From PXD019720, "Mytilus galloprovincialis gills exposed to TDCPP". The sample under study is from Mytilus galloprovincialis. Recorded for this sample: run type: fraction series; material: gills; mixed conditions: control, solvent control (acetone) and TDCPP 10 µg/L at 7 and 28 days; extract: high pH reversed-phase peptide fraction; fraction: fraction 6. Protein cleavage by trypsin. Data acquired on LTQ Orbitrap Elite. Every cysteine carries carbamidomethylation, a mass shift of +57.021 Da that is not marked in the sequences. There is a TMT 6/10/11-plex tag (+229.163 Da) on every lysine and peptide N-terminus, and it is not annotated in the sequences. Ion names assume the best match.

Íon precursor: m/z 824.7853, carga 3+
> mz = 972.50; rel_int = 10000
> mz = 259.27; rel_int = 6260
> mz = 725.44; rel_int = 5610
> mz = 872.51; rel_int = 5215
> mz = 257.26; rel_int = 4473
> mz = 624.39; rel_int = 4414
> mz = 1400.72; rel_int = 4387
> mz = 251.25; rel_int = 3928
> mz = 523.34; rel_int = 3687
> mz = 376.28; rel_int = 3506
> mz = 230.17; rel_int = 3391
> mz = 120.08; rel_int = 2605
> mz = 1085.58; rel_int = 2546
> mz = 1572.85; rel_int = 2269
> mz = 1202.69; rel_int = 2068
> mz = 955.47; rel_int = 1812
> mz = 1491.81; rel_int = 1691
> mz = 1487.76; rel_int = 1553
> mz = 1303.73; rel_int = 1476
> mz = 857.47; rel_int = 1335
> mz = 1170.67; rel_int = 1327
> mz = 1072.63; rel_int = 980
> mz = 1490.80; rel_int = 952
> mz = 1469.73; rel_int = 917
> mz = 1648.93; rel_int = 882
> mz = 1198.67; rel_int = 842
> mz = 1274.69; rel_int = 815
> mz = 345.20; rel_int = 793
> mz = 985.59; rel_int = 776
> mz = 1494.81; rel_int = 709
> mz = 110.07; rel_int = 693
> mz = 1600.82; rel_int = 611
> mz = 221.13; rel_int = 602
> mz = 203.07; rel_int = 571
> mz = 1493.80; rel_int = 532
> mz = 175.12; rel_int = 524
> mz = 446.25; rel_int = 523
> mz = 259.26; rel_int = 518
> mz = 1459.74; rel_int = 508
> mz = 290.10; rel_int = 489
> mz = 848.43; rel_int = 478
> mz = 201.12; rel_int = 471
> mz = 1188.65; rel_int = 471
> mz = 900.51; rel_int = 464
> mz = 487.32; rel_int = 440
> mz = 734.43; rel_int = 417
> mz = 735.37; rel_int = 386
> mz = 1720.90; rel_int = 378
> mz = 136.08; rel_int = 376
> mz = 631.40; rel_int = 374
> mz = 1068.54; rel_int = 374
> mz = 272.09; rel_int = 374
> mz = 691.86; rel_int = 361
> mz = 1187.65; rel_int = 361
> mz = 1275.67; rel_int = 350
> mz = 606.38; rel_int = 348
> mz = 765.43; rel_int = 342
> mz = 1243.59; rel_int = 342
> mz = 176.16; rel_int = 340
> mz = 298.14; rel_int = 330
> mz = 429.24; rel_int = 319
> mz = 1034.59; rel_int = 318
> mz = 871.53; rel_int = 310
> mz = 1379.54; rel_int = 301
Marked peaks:
* 376.28 = y1
* 523.34 = y2
* 624.39 = y3
* 725.44 = y4
* 872.51 = y5
* 985.59 = y6
* 1072.63 = y7
* 1187.65 = y8
* 1274.69 = y9
* 487.32 = b2
* 857.47 = b6
* 429.24 = b6^2
* 972.50 = b7
* 1085.58 = b8
* 1198.67 = b9
* 1400.72 = b11
* 1487.76 = b12
* 1600.82 = b13
* 606.38 = y3-H2O
* 955.47 = b7-NH3
* 1068.54 = b8-NH3
* 691.86 = b11-H2O^2
* 1469.73 = b12-H2O
* 735.37 = b12-H2O^2
* 1170.67 = a9
* 1572.85 = a13
* 201.12 = int(LS)
* 203.07 = int(SD)
* 272.09 = int(SDS-H2O)
* 290.10 = int(SDS)
* 120.08 = imm. F
* 230.17 = tag ion
* 1188.65 = y8 M+1
Best candidate: TRPSADDILSDSLFTTFK (99%)
Matched intensity: 66%
Protein match: non-specific serine/threonine protein kinase (MGAL_10B009719, A0A8B6DTD9)
Measured neutral mass: 2471.334 Da